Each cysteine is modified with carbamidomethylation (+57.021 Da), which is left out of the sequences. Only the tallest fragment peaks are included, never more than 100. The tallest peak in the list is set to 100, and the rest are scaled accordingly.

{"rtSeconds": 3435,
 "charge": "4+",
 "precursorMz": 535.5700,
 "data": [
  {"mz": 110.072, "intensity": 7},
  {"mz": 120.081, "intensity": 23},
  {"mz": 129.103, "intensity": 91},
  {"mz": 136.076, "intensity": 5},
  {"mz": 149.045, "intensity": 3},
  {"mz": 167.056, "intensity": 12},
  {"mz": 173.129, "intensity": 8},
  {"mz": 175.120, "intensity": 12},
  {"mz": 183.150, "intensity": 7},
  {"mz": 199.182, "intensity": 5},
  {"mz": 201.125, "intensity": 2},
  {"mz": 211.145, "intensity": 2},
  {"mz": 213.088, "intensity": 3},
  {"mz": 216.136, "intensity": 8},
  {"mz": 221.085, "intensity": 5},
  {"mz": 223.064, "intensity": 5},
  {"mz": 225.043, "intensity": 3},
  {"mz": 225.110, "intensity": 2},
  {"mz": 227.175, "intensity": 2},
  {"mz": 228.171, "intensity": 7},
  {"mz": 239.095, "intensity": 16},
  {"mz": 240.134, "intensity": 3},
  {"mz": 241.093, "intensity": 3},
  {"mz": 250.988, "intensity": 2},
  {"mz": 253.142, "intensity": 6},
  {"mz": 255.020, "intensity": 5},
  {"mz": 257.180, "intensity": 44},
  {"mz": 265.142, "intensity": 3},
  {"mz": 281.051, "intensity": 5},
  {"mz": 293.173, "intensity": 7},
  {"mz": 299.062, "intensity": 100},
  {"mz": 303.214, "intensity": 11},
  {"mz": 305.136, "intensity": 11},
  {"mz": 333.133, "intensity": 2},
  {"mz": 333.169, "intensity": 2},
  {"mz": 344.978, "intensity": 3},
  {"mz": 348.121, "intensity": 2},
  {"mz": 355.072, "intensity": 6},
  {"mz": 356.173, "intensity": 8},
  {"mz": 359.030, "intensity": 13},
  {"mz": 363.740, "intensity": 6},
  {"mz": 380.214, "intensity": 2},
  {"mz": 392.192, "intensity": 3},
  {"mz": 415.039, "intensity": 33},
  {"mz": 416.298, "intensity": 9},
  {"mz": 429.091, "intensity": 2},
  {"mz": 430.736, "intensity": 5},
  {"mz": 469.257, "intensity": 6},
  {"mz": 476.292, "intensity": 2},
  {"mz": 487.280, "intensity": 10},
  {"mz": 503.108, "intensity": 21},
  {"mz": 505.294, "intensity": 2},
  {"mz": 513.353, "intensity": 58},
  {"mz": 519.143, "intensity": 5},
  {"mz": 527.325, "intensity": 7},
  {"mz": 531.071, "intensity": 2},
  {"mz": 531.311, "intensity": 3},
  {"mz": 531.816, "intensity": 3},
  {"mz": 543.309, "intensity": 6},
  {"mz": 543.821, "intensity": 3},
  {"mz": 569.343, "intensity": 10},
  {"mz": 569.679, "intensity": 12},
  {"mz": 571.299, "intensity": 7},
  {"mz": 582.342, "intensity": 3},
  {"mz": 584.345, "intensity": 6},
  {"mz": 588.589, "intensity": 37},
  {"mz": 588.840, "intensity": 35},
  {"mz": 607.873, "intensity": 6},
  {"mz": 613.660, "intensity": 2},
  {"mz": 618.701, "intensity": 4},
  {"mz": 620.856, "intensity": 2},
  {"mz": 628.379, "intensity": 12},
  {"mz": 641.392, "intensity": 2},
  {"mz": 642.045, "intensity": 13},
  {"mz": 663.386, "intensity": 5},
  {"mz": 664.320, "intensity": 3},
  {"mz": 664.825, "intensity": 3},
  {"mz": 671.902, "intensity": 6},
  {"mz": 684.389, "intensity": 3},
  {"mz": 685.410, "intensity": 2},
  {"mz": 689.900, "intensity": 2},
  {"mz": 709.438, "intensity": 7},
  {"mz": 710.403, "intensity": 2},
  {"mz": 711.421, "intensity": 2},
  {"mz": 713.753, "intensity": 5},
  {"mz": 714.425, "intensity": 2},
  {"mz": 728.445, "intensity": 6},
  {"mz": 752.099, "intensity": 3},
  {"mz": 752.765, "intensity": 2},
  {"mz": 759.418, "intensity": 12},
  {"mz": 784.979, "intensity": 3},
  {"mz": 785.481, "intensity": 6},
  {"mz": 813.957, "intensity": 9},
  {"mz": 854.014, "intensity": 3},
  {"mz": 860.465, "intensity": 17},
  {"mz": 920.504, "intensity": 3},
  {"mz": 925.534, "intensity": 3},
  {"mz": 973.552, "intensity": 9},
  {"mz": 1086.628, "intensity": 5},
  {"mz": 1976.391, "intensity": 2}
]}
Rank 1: SKAFHLLQKLLTMDPIKR
Match probability: 0.98
Alternative assignments: none
Mods: none; Chemical formula: C98H167N27O24S; Precursor mass error: +5.2 ppm; Share of listed intensity explained: 39%; Neutral mass: 2138.251 Da; Stretches of unproven order: S1-K2, A3-F4
Peak assignments: 175.120 [y1], 303.214 [y2], 416.298 [y3], 513.353 [y4], 257.180 [y4++], 628.379 [y5], 759.418 [y6], 380.214 [y6++], 860.465 [y7], 430.736 [y7++], 973.552 [y8], 487.280 [y8++], 1086.628 [y9], 543.821 [y9++], 607.873 [y10++], 671.902 [y11++], 728.445 [y12++], 784.979 [y13++], 569.343 [y14+++], 642.045 [y16+++], 216.136 [b2], 571.299 [b5], 684.389 [b6], 925.534 [b8], 813.957 [b14++], 663.386 [y11-NH3++], 543.309 [a5], 531.071 [parent-H2O++++], 531.311 [parent-NH3++++], 713.753 [parent+++], 348.121 [internal TMD], 356.173 [internal AFH], 469.257 [internal AFHL], 110.072 [imm H], 120.081 [imm F], 569.679 [y14+++ M+1]

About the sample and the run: This one is from Homo sapiens. Fragmentation mode: HCD.